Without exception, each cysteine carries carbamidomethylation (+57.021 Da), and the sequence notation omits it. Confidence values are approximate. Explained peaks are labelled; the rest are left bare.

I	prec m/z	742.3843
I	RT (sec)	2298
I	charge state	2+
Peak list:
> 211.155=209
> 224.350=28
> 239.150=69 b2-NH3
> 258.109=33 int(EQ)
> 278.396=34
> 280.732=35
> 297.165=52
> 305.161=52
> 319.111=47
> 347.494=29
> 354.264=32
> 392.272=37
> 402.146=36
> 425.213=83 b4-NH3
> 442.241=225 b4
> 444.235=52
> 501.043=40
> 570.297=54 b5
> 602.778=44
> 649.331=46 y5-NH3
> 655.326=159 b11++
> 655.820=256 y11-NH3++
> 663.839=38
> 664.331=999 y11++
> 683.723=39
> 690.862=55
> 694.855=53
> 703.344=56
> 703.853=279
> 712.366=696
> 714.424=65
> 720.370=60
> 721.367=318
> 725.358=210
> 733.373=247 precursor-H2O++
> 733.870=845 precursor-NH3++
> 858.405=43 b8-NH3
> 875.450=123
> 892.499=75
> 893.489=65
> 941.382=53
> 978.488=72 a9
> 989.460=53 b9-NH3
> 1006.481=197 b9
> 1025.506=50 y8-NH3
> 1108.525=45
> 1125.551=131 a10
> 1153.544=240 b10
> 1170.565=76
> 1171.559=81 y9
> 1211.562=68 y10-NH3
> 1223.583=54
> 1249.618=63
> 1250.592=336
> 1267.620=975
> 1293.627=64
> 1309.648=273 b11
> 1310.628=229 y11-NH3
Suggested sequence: RVGEQFTGMFRR
Certainty: very high, 99%
Calculated monoisotopic mass: 1482.7514 Da
Error: +1.8 ppm
Explained intensity: 50%
Bonds covered: 7 of 11

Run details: Organism of origin: Leishmania mexicana MHOM/GT/2001/U1103. The sample: strain: MHOM/GT/2001/U1103 Cas9 T7; material: flagellar skeletons (axonemes) of promastigotes; genotype: parental (Cas9 T7); extract: detergent- and salt-insoluble flagellar skeleton fraction. Protein cleavage by trypsin. Peptides were fragmented with HCD and the spectra were recorded on Q Exactive.